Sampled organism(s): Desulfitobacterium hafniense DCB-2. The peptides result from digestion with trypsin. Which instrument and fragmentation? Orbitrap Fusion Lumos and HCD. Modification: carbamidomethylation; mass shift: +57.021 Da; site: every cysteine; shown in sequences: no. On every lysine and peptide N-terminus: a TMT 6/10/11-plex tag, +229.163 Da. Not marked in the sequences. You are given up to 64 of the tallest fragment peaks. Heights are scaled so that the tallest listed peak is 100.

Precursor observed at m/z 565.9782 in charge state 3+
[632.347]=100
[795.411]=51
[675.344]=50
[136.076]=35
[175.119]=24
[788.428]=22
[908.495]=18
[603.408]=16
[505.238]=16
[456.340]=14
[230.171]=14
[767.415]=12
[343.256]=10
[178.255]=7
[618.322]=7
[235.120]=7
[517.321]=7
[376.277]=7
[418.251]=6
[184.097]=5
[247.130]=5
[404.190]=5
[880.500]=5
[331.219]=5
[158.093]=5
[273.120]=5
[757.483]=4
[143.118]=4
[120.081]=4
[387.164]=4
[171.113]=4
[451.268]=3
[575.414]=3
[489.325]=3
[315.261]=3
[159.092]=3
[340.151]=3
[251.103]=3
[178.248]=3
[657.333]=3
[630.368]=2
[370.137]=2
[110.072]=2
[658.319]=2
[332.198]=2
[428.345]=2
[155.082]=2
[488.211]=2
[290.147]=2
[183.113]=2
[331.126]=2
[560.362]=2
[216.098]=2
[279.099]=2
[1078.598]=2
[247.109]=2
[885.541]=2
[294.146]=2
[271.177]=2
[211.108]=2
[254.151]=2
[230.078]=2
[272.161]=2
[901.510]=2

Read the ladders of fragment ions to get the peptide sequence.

For the precursor at m/z 565.9782 in charge state 3+, the neutral mass is 1694.913 Da.

y ions: C-terminus first, starting mass water plus a proton (19.018):
y1 175.119: +156.101 = R
y2 290.147: +115.028 = D
y3 404.190: +114.043 = N
y4 505.238: +101.048 = T
y5 618.322: +113.084 = L/I
y6 675.344: +57.022 = G
y7 788.428: +113.084 = L/I
y8 901.510: +113.082 = L/I
Remainder from the last y ion to MH+: 794.41 = a gap (residues unknown)

The b ions, taken from the N-terminus, build up from a proton (1.007):
b1 331.219: +330.212 = T with the terminal +229.16
b2 418.251: +87.032 = S
b3 517.321: +99.070 = V
b4 632.347: +115.026 = D
b5 795.411: +163.064 = Y
b6 908.495: +113.084 = L/I
b8 1078.598: +170.103 = maybe A + V, or G + L/I; order not shown

Peptide match TSVDYLLGLTNDR; calc. mass 1694.904 Da. Caveat: nothing in these steps tells L from I.

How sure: 0.99
Assigned peaks:
136.08	immonium Y
143.12	internal LG-CO
158.09	y1-NH3
171.11	internal LG
175.12	y1
216.10	internal TN
230.08	internal ND
230.17	cleaved tag
251.10	internal DY-CO
254.15	internal GLT-H2O
272.16	internal GLT
273.12	y2-NH3
279.10	internal DY
290.15	y2
331.13	internal TND
331.22	b1
387.16	y3-NH3
404.19	y3
418.25	b2
488.21	y4-NH3
489.33	a3
505.24	y4
517.32	b3
618.32	y5
632.35	b4
657.33	y6-H2O
658.32	y6-NH3
675.34	y6
767.42	a5
788.43	y7
795.41	b5
880.50	a6
901.51	y8
908.50	b6
1078.60	b8